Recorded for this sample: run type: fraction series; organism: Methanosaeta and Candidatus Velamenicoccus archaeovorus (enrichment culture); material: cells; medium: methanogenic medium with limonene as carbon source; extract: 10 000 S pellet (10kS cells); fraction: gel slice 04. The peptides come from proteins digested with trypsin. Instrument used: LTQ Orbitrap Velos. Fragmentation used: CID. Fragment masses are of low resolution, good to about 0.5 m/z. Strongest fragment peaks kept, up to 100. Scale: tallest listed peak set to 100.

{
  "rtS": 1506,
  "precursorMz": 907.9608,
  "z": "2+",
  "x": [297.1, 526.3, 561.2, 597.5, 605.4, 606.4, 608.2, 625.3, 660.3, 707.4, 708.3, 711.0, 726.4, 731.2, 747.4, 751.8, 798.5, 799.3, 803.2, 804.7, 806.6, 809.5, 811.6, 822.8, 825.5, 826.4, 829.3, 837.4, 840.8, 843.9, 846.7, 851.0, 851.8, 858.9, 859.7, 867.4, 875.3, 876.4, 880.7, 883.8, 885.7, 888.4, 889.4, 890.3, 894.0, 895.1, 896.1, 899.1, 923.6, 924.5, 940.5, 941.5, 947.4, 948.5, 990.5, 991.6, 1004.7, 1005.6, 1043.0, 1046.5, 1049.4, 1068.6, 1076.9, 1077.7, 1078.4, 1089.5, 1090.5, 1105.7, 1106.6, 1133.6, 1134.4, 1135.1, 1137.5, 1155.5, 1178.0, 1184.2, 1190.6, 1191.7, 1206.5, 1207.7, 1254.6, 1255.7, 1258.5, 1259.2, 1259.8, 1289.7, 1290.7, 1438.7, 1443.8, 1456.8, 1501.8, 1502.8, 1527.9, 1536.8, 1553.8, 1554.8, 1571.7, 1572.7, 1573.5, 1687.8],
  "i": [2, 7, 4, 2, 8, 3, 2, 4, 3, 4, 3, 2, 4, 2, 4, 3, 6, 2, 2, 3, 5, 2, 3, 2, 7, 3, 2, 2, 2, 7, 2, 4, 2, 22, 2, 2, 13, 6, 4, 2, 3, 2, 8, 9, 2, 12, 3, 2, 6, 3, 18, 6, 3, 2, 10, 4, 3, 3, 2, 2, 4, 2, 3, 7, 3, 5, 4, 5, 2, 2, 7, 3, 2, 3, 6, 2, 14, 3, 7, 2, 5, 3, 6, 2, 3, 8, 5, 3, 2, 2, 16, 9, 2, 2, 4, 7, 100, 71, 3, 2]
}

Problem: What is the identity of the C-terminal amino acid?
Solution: The residue is lysine (K).

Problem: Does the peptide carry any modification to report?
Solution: The answer is no.

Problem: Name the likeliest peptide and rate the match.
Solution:
* KGQPDVTVDQSVTTDPK | 99%

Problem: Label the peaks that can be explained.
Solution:
m/z 561.2: y5
m/z 660.3: y6
m/z 747.4: y7
m/z 990.5: y9
m/z 1190.6: y11
m/z 1289.7: y12
m/z 1501.8: y14
m/z 843.9: y16^2
m/z 526.3: b5
m/z 625.3: b6
m/z 726.4: b7
m/z 825.5: b8
m/z 940.5: b9
m/z 1068.6: b10
m/z 1155.5: b11
m/z 1254.6: b12
m/z 1456.8: b14
m/z 1571.7: b15
m/z 1438.7: b14-H2O
m/z 1553.8: b15-H2O
m/z 1554.8: b15-NH3
m/z 899.1: precursor-H2O^2
m/z 826.4: b8 isotope
m/z 941.5: b9 isotope
m/z 991.6: y9 isotope
m/z 1191.7: y11 isotope
m/z 1255.7: b12 isotope
m/z 1290.7: y12 isotope
m/z 1502.8: y14 isotope
m/z 1572.7: b15 isotope

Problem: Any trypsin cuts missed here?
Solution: 1, located after K1.

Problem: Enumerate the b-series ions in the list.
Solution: b5, b6, b7, b8, b9, b10, b11, b12, b14 and b15.

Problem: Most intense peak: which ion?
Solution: The signal at m/z 1571.7 corresponds to b15, namely the first 15 residues (KGQPDVTVDQSVTTD), charge 1+.

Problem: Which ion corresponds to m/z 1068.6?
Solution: Peak at m/z 1068.6, assigned b10: the first 10 residues (KGQPDVTVDQ), charge 1+.